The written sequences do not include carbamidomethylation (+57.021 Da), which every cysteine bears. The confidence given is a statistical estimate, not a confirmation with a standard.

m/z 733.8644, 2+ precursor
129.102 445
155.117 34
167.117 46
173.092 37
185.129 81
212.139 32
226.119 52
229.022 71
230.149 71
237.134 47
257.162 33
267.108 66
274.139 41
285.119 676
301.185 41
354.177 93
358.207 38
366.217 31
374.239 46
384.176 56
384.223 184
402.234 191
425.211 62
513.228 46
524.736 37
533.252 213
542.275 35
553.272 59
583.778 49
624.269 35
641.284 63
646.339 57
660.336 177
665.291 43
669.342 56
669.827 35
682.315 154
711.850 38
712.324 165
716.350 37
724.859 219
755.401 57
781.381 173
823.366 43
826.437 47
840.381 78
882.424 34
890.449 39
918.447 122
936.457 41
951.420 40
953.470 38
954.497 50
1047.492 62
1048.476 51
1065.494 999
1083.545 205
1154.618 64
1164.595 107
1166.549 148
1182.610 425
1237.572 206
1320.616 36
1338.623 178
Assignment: KTATPQQAQEVHE
Reliability: very high, 99%
Modified residues: none
Formula: C61H99N19O23
Calculated monoisotopic mass: 1465.7161 Da
Error: -1.3 ppm
Backbone bonds with an ion: 11 of 12
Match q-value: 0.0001
Protein match: Triosephosphate isomerase (TPI1, P60174)
Protein's organism: Homo sapiens
Observed mass: 1465.714 Da
Order taken from the database: P5-Q6
Explained peaks:
285.119 → y(2)
513.228 → y(4)
641.284 → y(5)
712.324 → y(6)
840.381 → y(7)
1065.494 → y(9)
533.252 → y(9)^2
1166.549 → y(10)
583.778 → y(10)^2
1237.572 → y(11)
1338.623 → y(12)
230.149 → b(2)
301.185 → b(3)
402.234 → b(4)
755.401 → b(7)
826.437 → b(8)
954.497 → b(9)
1083.545 → b(10)
542.275 → b(10)^2
1182.610 → b(11)
660.336 → b(12)^2
267.108 → y(2)-H2O
624.269 → y(5)-NH3
823.366 → y(7)-NH3
951.420 → y(8)-NH3
1047.492 → y(9)-H2O
1048.476 → y(9)-NH3
524.736 → y(9)-NH3^2
1320.616 → y(12)-H2O
212.139 → b(2)-H2O
384.223 → b(4)-H2O
1164.595 → b(11)-H2O
374.239 → a(4)
1154.618 → a(11)
724.859 → precursor-H2O^2
173.092 → internal-TA
226.119 → internal-PQ
237.134 → internal-VH
274.139 → internal-TAT
354.177 → internal-PQQ
425.211 → internal-PQQA
553.272 → internal-PQQAQ
682.315 → internal-PQQAQE

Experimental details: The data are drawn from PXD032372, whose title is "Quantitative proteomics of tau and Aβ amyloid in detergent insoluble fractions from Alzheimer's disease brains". The biological material was derived from Homo sapiens. Experimental condition: material: frontal cortex; clinical group: Alzheimer's disease. Proteins were digested with Lys-N. How were the spectra acquired? On Orbitrap Eclipse, using HCD.